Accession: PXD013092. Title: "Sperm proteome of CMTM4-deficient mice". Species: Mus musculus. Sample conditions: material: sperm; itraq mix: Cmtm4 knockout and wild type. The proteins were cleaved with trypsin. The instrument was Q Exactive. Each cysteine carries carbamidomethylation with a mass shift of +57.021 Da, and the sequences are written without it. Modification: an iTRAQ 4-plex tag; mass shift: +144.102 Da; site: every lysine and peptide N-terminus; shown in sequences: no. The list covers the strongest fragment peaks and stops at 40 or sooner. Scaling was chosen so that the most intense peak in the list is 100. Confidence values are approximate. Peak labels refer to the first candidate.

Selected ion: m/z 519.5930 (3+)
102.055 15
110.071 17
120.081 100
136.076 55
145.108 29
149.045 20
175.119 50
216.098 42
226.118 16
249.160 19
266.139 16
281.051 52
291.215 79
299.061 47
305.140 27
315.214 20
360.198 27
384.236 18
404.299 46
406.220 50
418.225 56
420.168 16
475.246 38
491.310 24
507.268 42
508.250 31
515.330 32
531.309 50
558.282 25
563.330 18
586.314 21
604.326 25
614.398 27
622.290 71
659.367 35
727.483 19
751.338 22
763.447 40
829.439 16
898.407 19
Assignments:
| m/z | ion |
|---|---|
| 102.055 | imm. E |
| 120.081 | imm. F |
| 145.108 | whole tag |
| 175.119 | y(1) |
| 305.140 | b(1) |
| 360.198 | y(3) |
| 418.225 | b(2) |
| 507.268 | y(4) |
| 531.309 | b(3) |
| 622.290 | y(5) |
| 659.367 | b(4) |
| 751.338 | y(6) |
| 898.407 | y(7) |
Top hit: CLIQFEDFANR
P(correct): 99%
PTMs: only the fixed ones | Molecular formula: C66[13C]3H105N18[15N]O20S | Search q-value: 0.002 | Protein: NADP-dependent malic enzyme (Me1, P06801) | Protein's organism: Mus musculus | Measured neutral mass: 1555.757 Da | Residues whose order the peaks leave open: A9-N10